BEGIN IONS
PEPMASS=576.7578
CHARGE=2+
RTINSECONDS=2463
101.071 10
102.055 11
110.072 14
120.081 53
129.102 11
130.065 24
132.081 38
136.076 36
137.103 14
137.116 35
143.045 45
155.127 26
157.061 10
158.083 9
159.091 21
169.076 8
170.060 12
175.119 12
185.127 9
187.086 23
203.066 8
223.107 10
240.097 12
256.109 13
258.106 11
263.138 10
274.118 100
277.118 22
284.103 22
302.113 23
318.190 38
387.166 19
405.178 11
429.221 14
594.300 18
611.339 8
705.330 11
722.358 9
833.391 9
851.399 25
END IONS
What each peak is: 155.127 (y1); 318.190 (y2); 594.300 (y4); 722.358 (y5); 851.399 (y6); 302.113 (b2); 137.116 (y1-H2O); 429.221 (y3-H2O); 705.330 (y5-NH3); 833.391 (y6-H2O); 284.103 (b2-H2O); 274.118 (a2); 240.097 (EQ-H2O internal); 258.106 (EQ internal); 277.118 (FE internal); 387.166 (EQF-H2O internal); 405.178 (EQF internal); 101.071 (imm Q); 102.055 (imm E); 120.081 (imm F); 136.076 (imm Y); 159.091 (imm W)
Proposed peptide: DWEQFEYK(+8)
Match confidence: high, 99%
Modifications: a heavy SILAC label on K8
Formula: C48[13C]6H69N9[15N]2O17
Monoisotopic mass: 1151.5015 Da
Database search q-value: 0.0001
Species: Homo sapiens
Stretches of unproven order: D1-W2, F5-E6

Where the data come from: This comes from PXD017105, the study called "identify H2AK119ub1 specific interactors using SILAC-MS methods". This one is from Homo sapiens. Recorded for this sample: strain: HEK293T; material: nuclear extract pull-down; extract: mononucleosome pull-down, in-gel digest; bait: H2AK119ub1 mononucleosome and unmodified H2A mononucleosome mixed. Proteins were digested with trypsin. Instrument and fragmentation method: Q Exactive, HCD.